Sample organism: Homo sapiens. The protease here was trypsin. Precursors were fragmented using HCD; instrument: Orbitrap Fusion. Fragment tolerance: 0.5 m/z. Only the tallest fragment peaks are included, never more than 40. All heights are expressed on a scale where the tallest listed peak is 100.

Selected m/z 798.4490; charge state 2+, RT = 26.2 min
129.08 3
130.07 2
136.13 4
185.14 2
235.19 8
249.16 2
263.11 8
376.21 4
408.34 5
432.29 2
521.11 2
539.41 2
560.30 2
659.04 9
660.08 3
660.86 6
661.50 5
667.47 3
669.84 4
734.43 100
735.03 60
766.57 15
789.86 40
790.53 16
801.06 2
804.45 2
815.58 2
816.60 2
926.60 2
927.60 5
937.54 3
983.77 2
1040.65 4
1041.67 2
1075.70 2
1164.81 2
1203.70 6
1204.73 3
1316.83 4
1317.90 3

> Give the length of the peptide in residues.
The peptide has 12 residues.

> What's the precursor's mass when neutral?
Result 1594.883 Da; calc: (m/z − 1.00728) × 2.

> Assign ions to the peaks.
432.29 is y(3) +REK, 560.30 is y(4) +Q, 815.58 is y(6) +RV, 408.34 is y(6)^2+, 667.47 is y(10)^2+, 263.11 is b(2) +YV, 376.21 is b(3) +I, 539.41 is b(4) +Y, 937.54 is b(7) +IER, 1164.81 is b(9) +VQ, 660.86 is b(10)^2+ +R, 129.08 is y(1)-H2O, 926.60 is y(7)-H2O, 927.60 is y(7)-NH3, 1040.65 is y(8)-NH3, 1203.70 is y(9)-NH3, 1316.83 is y(10)-NH3, 235.19 is a(2), 789.86 is parent-H2O^2+, 816.60 is y(6) 13C, 1041.67 is y(8)-NH3 13C, 1204.73 is y(9)-NH3 13C, 1317.90 is y(10)-NH3 13C

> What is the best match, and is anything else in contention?
YVIYIERVQREK [0.99]

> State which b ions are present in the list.
b2, b3, b4, b7, b9 and b10.

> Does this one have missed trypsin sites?
Cleavage did not occur after R7 and R10; the total is 2.

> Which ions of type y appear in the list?
y3, y4, y6 and y10.

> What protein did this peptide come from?
Ribosomal protein uL24-like (RPL26L1, Q9UNX3), residues 78 to 89; the same sequence is also encoded elsewhere (other genes: 1).